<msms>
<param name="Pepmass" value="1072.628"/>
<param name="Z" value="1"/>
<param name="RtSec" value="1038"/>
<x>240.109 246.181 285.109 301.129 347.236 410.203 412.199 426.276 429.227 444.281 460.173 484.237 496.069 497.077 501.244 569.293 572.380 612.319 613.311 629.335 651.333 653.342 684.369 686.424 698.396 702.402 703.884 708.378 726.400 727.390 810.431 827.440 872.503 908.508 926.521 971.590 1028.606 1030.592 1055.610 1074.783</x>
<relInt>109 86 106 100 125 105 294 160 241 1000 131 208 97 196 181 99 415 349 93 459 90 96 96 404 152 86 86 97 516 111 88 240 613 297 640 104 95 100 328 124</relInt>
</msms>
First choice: TVWNKPTVK
Match confidence: 0.99
Alternatives: n/a
Modified residues: none
Formula: C50H81N13O13
Share of listed intensity explained: 76%
Bonds covered: 8 of 8
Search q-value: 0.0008
Protein match: Prosaposin (PSAP, P07602)
Species: Homo sapiens
Order not shown by the fragments: none
Matched peaks:
mz,ion
246.181,y2
301.129,WN internal
347.236,y3
426.276,y4-H2O
429.227,WNK internal
444.281,y4
484.237,b4-NH3
501.244,b4
572.380,y5
612.319,b5-NH3
629.335,b5
686.424,y6
698.396,a6
708.378,b6-H2O
726.400,b6
810.431,b7-NH3
827.440,b7
872.503,y7
908.508,b8-H2O
926.521,b8
971.590,y8
1055.610,parent-NH3

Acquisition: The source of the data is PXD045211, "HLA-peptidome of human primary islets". organism=Homo sapiens. Islets lysed by bead beating in IGEPAL buffer; HLA-I complexes immunoprecipitated with W6/32 beads, peptides acid-eluted, 5 kDa filtered, C18 cleaned; nanoElute Aurora C18 60 min gradient on timsTOF SCP, DDA-PASEF. Sample conditions: material: pancreatic islets; clinical group: non-diabetic donor; treatment: none (untreated); extract: HLA class I-bound peptides (W6/32 immunoprecipitation). Digestion: none; peptides measured without protease treatment. Source instrument: timsTOF SCP.